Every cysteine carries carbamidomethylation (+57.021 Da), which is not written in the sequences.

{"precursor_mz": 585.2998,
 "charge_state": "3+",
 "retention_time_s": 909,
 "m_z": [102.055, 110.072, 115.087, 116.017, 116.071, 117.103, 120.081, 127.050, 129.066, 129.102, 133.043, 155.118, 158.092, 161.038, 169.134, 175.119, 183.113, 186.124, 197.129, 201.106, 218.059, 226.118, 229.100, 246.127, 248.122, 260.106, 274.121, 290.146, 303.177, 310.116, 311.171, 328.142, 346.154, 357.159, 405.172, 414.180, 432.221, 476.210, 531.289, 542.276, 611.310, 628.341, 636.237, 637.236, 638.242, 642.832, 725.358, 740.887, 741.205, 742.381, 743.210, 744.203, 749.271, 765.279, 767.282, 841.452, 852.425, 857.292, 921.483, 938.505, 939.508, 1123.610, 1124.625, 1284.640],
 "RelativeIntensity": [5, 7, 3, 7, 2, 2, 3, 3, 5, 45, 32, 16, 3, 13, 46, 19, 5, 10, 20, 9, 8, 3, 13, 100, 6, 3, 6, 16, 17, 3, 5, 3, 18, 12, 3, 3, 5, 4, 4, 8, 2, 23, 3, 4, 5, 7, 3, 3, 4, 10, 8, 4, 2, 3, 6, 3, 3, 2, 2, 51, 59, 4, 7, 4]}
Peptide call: CLPVCGKPVNPVEQR selected as M+1
Confidence: 0.85
Runners-up: something unlisted, 0.15
Chemical formula: C74H125N23O22S2
Calculated monoisotopic mass: 1751.8811 Da
Protein match: Complement C1r subcomponent (C1R, P00736)
Protein positions: 447-461
Taxon: Homo sapiens
Observed mass: 1752.878 Da (M+1 peak)
Order not fixed by the main ion series: C1-L2, P3-K7
Matched peaks:
102.055	E immonium
133.043	a1
158.092	y1-NH3
175.119	y1
246.127	a2
274.121	b2
303.177	y2
311.171	internal PVN
346.154	internal CGK
357.159	internal PVC
414.180	internal PVCG
432.221	y3
531.289	y4
542.276	internal PVCGK
611.310	y5-NH3
628.341	y5
725.358	y6-NH3
742.381	y6
841.452	y7
921.483	y8-NH3
938.505	y8
939.508	y8 isotope

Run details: Organism(s): Homo sapiens. Sample conditions: strain: normal human dermal fibroblasts; material: culture supernatant (secreted proteins); treatment: interleukin-1beta + dexamethasone; method: shotgun proteomics, Q Exactive. The enzyme used for digestion was trypsin. Fragmentation method: HCD.